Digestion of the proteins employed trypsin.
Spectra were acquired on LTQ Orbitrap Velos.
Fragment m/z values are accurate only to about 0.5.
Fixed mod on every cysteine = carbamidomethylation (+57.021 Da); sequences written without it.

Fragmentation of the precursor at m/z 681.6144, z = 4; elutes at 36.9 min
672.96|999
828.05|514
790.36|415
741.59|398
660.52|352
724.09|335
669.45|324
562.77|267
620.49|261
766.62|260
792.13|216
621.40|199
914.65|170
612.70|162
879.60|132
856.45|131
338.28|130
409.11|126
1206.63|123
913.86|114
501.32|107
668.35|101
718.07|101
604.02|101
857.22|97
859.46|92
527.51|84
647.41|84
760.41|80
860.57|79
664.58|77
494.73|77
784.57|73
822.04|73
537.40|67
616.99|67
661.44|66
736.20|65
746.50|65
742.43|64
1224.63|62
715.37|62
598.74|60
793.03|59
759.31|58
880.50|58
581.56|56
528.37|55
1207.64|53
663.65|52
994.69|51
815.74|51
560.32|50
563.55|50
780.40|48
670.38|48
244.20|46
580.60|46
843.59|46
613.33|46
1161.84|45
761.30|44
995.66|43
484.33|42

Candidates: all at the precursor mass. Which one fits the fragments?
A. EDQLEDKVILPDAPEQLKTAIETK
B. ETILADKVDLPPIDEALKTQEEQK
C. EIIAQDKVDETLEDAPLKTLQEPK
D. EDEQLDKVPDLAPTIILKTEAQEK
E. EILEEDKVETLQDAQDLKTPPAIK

Result: C, EIIAQDKVDETLEDAPLKTLQEPK. A count of matched b and y ions gives 6 for A, 8 for B, 22 for C, 6 for D and 5 for E.

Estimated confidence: almost certain, 99%
Peak labels:
828.05 → y22(3+)
790.36 → y21(3+)
741.59 → y13(2+)
724.09 → y19(3+)
669.45 → b12-H2O(2+)
620.49 → y11(2+)
766.62 → y20(3+)
792.13 → y14(2+)
879.60 → b8-H2O
856.45 → y15(2+)
338.28 → b3-H2O
409.11 → b4-H2O
913.86 → y16(2+)
501.32 → y4
527.51 → y9(2+)
537.40 → b5-H2O
1224.63 → b11-H2O
715.37 → y6
780.40 → b7-H2O
244.20 → y2
843.59 → y7
484.33 → y4-NH3